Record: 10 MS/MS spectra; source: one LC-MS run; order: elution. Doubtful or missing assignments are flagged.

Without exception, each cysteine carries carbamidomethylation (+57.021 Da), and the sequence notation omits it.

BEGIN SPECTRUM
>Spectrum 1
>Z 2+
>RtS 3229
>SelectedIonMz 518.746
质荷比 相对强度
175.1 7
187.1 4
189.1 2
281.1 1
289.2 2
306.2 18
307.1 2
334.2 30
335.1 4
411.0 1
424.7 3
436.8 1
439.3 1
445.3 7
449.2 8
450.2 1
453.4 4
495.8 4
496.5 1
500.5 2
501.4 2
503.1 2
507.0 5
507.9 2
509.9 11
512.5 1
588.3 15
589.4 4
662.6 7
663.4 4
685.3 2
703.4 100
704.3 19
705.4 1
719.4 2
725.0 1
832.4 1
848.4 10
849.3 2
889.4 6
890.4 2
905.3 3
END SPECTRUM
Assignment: FWDGRGEGL, 98%
Backbone bonds with an ion: 6 of 8 | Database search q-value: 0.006 | Protein match: Inter-alpha-trypsin inhibitor heavy chain H4 (ITIH4, Q14624) | Measured neutral mass: 1035.477 Da
Annotation: y2 (189.1), a2 (306.2), b2 (334.2), b7²⁺ (424.7), y8²⁺ (445.3), b3 (449.2), b3 isotope (450.2), b8²⁺ (453.4), precursor-H2O²⁺ (509.9), y6 (588.3), y6 isotope (589.4), y7 (703.4), y7 isotope (704.3), b6 (719.4), b7 (848.4), b7 isotope (849.3), y8 (889.4), y8 isotope (890.4), b8 (905.3)

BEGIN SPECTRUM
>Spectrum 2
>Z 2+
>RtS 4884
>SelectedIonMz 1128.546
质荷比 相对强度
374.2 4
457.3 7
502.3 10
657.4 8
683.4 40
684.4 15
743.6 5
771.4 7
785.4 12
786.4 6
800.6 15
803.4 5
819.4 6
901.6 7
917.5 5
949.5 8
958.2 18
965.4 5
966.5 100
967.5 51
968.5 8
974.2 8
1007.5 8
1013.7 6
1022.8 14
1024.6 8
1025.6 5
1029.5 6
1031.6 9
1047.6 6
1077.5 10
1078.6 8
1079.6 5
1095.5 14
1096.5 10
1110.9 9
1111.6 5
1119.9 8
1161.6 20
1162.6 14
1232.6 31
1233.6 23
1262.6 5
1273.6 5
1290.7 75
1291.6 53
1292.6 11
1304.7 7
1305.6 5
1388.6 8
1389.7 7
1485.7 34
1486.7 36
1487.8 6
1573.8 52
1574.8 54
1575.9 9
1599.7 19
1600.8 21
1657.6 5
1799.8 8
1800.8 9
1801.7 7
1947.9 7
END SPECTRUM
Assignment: VIELSDNPGVHEPGEPEFKY, 99%
Backbone bonds with an ion: 11 of 19 | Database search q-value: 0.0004 | Protein match: Carboxypeptidase E (CPE, P16870) | Measured neutral mass: 2255.077 Da
Annotation: y3 (457.3), b6 (657.4), y5 (683.4), y5 isotope (684.4), b7 (771.4), y14²⁺ (800.6), y16²⁺ (901.6), y8-NH3 (949.5), y17²⁺ (958.2), y8 (966.5), y8 isotope (967.5), b10-NH3 (1007.5), y18²⁺ (1022.8), b10 (1024.6), b10 isotope (1025.6), y9-H2O (1077.5), y9-H2O isotope (1078.6), y9 (1095.5), y9 isotope (1096.5), b11 (1161.6), b11 isotope (1162.6), y10 (1232.6), y10 isotope (1233.6), a12 (1262.6), b12-NH3 (1273.6), b12 (1290.7), b12 isotope (1291.6), y12 (1388.6), y12 isotope (1389.7), y13 (1485.7), y13 isotope (1486.7), b15 (1573.8), b15 isotope (1574.8), y14 (1599.7), y14 isotope (1600.8), b17 (1799.8), b17 isotope (1800.8)

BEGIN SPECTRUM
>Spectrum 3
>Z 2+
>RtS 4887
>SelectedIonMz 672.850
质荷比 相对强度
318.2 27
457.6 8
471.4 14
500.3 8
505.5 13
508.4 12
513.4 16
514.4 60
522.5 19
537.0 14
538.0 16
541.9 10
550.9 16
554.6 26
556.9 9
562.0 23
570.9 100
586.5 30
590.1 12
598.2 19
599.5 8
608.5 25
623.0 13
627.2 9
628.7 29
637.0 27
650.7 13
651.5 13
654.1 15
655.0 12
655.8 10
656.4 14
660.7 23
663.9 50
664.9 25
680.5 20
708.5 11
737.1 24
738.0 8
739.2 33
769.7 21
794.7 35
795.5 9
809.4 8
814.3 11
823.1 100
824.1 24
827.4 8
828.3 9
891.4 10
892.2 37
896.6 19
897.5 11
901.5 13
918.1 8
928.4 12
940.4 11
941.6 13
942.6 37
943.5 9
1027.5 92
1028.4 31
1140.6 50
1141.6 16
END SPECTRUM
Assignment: NLVRDDGSAVIW, 70% or other, 30%
Measured neutral mass: 1343.685 Da
Annotation: y2 (318.2), b10²⁺ (514.4), b11²⁺ (570.9), b5 (598.2), precursor-H2O²⁺ (663.9), b9 (928.4), b10 (1027.5), b10 isotope (1028.4), b11 (1140.6), b11 isotope (1141.6)

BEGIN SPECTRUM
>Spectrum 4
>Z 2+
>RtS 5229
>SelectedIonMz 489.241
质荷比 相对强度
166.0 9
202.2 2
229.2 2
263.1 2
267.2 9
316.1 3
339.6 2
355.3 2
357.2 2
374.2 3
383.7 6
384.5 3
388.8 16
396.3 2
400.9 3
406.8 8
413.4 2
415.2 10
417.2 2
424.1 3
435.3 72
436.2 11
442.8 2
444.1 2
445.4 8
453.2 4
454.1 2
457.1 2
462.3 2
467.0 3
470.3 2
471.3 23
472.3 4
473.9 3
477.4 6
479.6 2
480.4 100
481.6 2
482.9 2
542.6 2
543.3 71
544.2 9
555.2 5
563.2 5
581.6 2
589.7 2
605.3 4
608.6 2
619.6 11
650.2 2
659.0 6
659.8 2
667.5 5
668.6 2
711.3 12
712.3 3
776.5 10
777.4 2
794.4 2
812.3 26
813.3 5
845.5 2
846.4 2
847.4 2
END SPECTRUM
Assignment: WEVQPATF, 85% or other, 15%
Backbone bonds with an ion: 5 of 7 | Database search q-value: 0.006 | Protein match: Biglycan (BGN, P21810) | Measured neutral mass: 976.467 Da
Annotation: y1 (166.0), y2 (267.2), b2 (316.1), b3 (415.2), y4-H2O (417.2), y4 (435.3), y4 isotope (436.2), precursor-H2O²⁺ (480.4), b4 (543.3), b4 isotope (544.2), y5 (563.2), b6 (711.3), b6 isotope (712.3), b7-H2O (794.4), b7 (812.3), b7 isotope (813.3)

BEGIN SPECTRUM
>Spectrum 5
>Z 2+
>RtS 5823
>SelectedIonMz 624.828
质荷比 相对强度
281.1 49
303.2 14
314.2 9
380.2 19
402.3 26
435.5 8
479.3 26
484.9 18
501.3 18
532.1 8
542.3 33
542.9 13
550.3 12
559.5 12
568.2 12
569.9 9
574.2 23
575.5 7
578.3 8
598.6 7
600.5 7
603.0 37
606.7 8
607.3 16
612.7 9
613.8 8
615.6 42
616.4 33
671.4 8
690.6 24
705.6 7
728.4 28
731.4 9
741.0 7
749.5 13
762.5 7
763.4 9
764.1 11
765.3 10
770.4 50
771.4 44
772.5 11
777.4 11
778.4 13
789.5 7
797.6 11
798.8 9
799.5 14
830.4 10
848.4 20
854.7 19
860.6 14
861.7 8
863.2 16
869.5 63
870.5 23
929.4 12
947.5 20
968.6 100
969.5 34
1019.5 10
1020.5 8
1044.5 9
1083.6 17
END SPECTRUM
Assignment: DAAGDKLVVVDF, 95%
Backbone bonds with an ion: 5 of 11 | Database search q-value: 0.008 | Protein match: Thioredoxin (TXN, P10599) | Measured neutral mass: 1247.641 Da
Annotation: y2 (281.1), y3 (380.2), y4 (479.3), b11²⁺ (542.3), y5 (578.3), precursor-H2O²⁺ (615.6), b7 (671.4), b8 (770.4), b9 (869.5), b9 isotope (870.5), b10 (968.6), b10 isotope (969.5), b11 (1083.6)

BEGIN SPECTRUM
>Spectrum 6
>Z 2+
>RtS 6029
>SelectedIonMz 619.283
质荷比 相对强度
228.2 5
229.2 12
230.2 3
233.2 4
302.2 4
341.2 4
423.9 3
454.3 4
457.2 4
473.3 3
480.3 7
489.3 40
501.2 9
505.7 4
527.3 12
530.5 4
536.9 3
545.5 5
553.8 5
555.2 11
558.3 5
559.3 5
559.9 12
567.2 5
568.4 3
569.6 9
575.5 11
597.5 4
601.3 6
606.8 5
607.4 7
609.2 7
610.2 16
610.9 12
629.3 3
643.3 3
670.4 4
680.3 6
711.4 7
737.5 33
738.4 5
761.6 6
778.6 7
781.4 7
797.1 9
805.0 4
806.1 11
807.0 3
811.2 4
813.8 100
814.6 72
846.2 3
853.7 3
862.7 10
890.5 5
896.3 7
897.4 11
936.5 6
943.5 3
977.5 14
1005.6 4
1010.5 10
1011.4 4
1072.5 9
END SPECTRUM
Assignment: DILDTAGQEEF, 99%
Backbone bonds with an ion: 8 of 10 | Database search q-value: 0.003 | Measured neutral mass: 1236.551 Da
Annotation: b2 (229.2), b4 (457.2), b5 (558.3), y5 (609.2), precursor-H2O²⁺ (610.2), b6 (629.3), y6 (680.3), y7 (781.4), b8 (814.6), y8 (896.3), b9 (943.5), b10 (1072.5)

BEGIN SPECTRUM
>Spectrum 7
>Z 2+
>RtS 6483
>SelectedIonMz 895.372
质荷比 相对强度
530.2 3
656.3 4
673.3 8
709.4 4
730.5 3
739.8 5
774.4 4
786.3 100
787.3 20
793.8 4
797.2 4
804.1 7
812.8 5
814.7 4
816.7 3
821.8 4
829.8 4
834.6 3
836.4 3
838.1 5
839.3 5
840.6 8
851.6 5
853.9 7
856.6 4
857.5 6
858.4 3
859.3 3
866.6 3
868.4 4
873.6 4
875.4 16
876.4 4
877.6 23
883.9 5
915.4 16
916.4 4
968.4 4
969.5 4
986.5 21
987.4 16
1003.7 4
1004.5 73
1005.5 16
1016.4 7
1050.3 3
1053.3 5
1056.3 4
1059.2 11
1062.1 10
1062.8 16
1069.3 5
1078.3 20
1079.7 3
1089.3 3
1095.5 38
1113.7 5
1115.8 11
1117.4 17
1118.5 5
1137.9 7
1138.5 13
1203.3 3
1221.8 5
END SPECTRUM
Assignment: IQNMDATTEPCTDFF, 90%
Backbone bonds with an ion: 4 of 14 | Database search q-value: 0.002 | Protein match: Neprilysin (MME, P08473) | Measured neutral mass: 1788.729 Da
Annotation: b6-NH3 (656.3), b6 (673.3), b7 (774.4), y6 (786.3), y6 isotope (787.3), b8-H2O (857.5), b8 (875.4), b8 isotope (876.4), y7 (915.4), y7 isotope (916.4), b9-H2O (986.5), b9 (1004.5), b9 isotope (1005.5), y8 (1016.4), y9 (1117.4), y9 isotope (1118.5)

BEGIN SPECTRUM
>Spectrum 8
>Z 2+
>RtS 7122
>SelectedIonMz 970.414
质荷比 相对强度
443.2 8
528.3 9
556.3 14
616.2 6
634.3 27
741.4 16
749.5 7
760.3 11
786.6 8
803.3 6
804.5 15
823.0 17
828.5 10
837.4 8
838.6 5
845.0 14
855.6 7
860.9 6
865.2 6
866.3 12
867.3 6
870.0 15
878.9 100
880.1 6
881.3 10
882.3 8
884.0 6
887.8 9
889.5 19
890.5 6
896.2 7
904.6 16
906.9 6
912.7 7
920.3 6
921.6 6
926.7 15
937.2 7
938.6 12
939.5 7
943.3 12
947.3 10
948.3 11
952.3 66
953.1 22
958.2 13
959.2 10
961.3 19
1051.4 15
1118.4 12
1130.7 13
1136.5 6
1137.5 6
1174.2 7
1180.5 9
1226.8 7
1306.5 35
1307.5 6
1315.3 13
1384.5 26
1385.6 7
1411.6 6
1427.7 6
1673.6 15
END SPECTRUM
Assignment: [Gln->pyro-Glu]-QPSFLGM[Oxidation]ESCGIHETTF, 99%
Backbone bonds with an ion: 9 of 16 | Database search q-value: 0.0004 | Measured neutral mass: 1938.813 Da
Annotation: b4 (443.2), a5 (528.3), b5 (556.3), y5-H2O (616.2), y5 (634.3), y13²⁺ (749.5), b7 (760.3), y7 (804.5), y14²⁺ (823.0), b15²⁺ (837.4), y15²⁺ (866.3), b16-H2O²⁺ (878.9), b8 (889.5), b8 isotope (890.5), precursor-H2O²⁺ (961.3), y9 (1051.4), b10-H2O (1118.4), b10 (1136.5), y10 (1180.5), b12 (1306.5), b12 isotope (1307.5), y12 (1384.5), y12 isotope (1385.6), b15 (1673.6)

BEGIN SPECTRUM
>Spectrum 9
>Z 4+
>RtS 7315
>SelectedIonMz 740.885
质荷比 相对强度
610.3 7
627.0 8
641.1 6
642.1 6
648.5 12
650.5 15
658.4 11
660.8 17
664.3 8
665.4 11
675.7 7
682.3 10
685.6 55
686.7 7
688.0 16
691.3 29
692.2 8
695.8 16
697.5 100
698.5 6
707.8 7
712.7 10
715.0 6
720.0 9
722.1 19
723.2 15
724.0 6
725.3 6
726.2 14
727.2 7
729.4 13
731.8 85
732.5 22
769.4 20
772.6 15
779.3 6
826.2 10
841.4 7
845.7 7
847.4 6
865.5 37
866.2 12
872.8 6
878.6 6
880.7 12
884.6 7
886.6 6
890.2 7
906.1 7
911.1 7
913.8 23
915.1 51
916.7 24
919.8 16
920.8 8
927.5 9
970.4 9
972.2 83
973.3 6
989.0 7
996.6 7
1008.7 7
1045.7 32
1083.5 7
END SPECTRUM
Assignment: NVNVKVDTGPREDLIKVLEDMRQEY, 95%
Backbone bonds with an ion: 9 of 24 | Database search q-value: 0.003 | Protein match: Keratin, type I cytoskeletal 23 (KRT23, Q9C075) | Measured neutral mass: 2959.511 Da
Annotation: y5 (726.2), y5 isotope (727.2), y18³⁺ (731.8), b7 or b14²⁺ (769.4), b15²⁺ (826.2), y6 (841.4), y23³⁺ (916.7), b9 (927.5), y7 (970.4), y17²⁺ (1045.7), y8 (1083.5)

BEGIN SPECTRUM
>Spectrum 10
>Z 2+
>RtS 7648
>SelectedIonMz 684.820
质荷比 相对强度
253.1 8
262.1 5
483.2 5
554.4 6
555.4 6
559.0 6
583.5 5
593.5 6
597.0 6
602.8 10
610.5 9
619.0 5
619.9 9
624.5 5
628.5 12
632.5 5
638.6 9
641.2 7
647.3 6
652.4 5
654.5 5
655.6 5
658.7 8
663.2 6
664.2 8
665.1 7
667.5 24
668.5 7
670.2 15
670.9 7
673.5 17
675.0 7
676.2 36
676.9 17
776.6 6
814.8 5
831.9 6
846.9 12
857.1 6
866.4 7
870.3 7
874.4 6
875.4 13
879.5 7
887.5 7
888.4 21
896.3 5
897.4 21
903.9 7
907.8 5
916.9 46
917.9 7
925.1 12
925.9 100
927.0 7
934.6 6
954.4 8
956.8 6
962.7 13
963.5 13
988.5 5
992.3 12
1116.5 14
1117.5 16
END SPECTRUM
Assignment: SPAAGVDFELESF, 35% or other, 65%
Measured neutral mass: 1367.625 Da
Annotation: y2 (253.1), b6 (483.2), precursor-H2O²⁺ (676.2), b9 (874.4), b11 (1116.5)

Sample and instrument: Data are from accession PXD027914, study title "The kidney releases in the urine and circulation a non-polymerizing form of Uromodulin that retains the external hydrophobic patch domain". Source organism: Homo sapiens. The sample: method: Orbitrap Fusion Lumos, chymotrypsin digest, CID. The digest was prepared with chymotrypsin. Tandem mass spectra were obtained by CID. The fragment scans are low resolution (about ±0.5 m/z).